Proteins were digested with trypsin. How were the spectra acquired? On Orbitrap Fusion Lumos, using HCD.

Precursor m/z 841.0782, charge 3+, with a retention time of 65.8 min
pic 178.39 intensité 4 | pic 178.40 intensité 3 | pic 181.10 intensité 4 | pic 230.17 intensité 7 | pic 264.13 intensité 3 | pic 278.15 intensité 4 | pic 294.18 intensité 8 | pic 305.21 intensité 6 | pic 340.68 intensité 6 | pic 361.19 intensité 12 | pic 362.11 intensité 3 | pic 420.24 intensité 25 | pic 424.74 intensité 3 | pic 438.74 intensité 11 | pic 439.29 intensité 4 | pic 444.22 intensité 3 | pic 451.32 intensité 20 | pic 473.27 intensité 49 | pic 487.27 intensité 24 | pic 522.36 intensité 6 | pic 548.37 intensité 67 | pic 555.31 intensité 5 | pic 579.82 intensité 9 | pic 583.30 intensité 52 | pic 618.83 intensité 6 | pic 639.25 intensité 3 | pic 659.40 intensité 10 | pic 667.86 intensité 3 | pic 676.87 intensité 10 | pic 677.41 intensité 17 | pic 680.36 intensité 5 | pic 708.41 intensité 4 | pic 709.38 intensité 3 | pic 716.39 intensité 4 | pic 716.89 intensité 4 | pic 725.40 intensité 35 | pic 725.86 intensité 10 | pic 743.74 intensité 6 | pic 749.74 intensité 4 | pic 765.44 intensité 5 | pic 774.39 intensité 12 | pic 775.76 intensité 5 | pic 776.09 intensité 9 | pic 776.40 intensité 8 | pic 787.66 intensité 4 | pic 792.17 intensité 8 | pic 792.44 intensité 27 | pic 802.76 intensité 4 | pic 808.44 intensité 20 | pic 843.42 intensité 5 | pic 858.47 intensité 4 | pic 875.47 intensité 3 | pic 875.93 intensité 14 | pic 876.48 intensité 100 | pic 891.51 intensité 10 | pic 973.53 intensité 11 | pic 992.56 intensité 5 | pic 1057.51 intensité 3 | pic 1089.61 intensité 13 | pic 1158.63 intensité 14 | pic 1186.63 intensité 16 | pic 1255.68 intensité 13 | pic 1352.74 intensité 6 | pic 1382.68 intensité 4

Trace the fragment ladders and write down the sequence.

A neutral mass of 2520.213 Da follows from the precursor at m/z 841.0782 with charge 3+.

y ladder from the C-terminus, baseline water + proton = 19.018:
y1 451.32: +432.30 = K(+304.21)
y2 548.37: +97.05 = P
y3 677.41: +129.04 = E
y4 792.44: +115.03 = D
y5 891.51: +99.07 = V
y6 992.56: +101.05 = T
y7 1089.61: +97.05 = P
From the last y ion up to MH+: 1431.61 = an unresolved gap

Stepping through the b ions from the N-terminus, beginning from a proton (1.007):
b1 420.24: +419.23 = D with the terminal +304.21
b2 583.30: +163.06 = Y
b3 680.36: +97.06 = P

Between the cleavages of b 680.36 and y 1089.61, by the precursor mass: 752.26 = an unresolved gap

What the steps support is (+304.21)-DYP<752.26>PTVDEPK(+304.21); they leave the rest open.

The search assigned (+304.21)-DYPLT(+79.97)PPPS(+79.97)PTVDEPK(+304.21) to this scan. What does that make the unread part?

752.26 Da is LT(+79.97)PPPS(+79.97), whose residues add up to 752.255.
Calculated mass 2520.209 Da; observed 2520.213 Da.

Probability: 0.99
Annotated peaks: 451.32 y1 | 548.37 y2 | 677.41 y3 | 792.44 y4 | 891.51 y5 | 992.56 y6 | 1089.61 y7 | 725.86 y10++ | 774.39 y11++ | 420.24 b1 | 583.30 b2 | 680.36 b3 | 659.40 y3-H2O | 1158.63 y8-H3PO4 | 579.82 y8-H3PO4++ | 1255.68 y9-H3PO4 | 1352.74 y10-H3PO4 | 676.87 y10-H3PO4++ | 725.40 y11-H3PO4++ | 876.48 b5-H3PO4 | 973.53 b6-H3PO4 | 555.31 a2 | 362.11 int. PPS(+79.97) | 305.21 tag ion